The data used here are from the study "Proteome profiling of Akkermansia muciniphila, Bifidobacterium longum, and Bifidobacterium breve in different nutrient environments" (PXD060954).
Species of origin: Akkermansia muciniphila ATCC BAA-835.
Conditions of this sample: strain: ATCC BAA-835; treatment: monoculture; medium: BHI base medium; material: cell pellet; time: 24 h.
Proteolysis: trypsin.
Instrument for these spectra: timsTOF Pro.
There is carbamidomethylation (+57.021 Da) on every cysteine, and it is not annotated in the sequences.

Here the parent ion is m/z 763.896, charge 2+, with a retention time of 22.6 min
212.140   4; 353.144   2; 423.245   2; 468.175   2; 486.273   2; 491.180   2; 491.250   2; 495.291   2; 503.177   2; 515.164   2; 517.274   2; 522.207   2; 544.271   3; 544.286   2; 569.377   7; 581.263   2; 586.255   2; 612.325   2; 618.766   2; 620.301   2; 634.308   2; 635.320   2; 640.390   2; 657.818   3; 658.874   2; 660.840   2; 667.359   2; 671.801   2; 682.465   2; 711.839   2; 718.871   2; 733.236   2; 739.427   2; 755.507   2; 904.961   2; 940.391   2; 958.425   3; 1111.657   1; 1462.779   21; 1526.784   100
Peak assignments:
- y5, 569.38
- y6 +I, 682.47
- b9, 958.43
- b4-CH4SO, 353.14
- b5-CH4SO, 468.18
- b9-H2O, 940.39
- p, 1526.78
Proposed peptide: PGM[Oxidation]DDLEAIPALLR (0.35); or P[Oxidation]GMDDLEAIPALLR (0.10)
The fragments leave the site open.
Observed mass: 1525.777 Da